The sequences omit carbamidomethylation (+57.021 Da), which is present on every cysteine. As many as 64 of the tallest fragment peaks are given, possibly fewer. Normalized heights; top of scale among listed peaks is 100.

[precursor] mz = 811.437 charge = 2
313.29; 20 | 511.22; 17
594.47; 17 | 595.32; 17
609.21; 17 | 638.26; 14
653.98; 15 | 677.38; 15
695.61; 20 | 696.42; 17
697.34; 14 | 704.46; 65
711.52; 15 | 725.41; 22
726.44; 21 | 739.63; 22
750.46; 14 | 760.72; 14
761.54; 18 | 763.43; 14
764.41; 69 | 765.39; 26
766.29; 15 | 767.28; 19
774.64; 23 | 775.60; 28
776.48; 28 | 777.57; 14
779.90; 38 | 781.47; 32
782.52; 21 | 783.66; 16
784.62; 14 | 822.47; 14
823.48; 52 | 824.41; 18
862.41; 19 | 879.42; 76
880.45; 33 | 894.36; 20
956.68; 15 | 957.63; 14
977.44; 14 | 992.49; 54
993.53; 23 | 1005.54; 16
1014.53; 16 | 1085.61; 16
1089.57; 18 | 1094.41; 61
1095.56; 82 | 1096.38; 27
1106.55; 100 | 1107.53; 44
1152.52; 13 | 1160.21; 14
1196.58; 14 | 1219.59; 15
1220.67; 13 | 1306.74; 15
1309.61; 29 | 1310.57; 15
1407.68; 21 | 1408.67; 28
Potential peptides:
- TITSLNLDSNHITGK(+8): 99%
Modifications: a heavy SILAC label on K15
Monoisotopic mass: 1620.8562 Da
Matched intensity: 43%
From protein: Leiomodin-1 (LMOD1, P29536)
Taxon: Homo sapiens
Measured neutral mass: 1620.859 Da
Order not shown by the fragments: T1-I2, N10-H11, T13-K15
Marked peaks: y3+ at 313.29 | y12++ at 653.98 | y6+ at 677.38 | y13++ at 704.46 | b7-H2O+ at 725.41 | y7+ at 764.41 | y7+ isotope at 765.39 | y8-NH3+ at 862.41 | y8+ at 879.42 | y8+ isotope at 880.45 | y9+ at 992.49 | y9+ isotope at 993.53 | y10+ at 1106.55 | y10+ isotope at 1107.53 | b11+ at 1196.58 | y11+ at 1219.59 | y11+ isotope at 1220.67 | y12+ at 1306.74 | b12+ at 1309.61 | b12+ isotope at 1310.57 | y13+ at 1407.68

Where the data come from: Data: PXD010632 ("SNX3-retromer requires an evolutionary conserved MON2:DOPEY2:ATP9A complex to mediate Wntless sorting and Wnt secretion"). Organism: Homo sapiens. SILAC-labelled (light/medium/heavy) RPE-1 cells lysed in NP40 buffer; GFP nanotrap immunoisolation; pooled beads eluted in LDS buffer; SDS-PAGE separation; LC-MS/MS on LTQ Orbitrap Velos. The sample: strain: RPE-1; material: cell lysate; extract: GFP nanotrap immunoprecipitation; silac channels: GFP (light), GFP-SNX3 (medium), GFP-SNX12 (heavy). Digestion protease: trypsin. Mass spectrometer LTQ Orbitrap Velos, fragmentation CID. Fragment masses are of low resolution, good to about 0.5 m/z.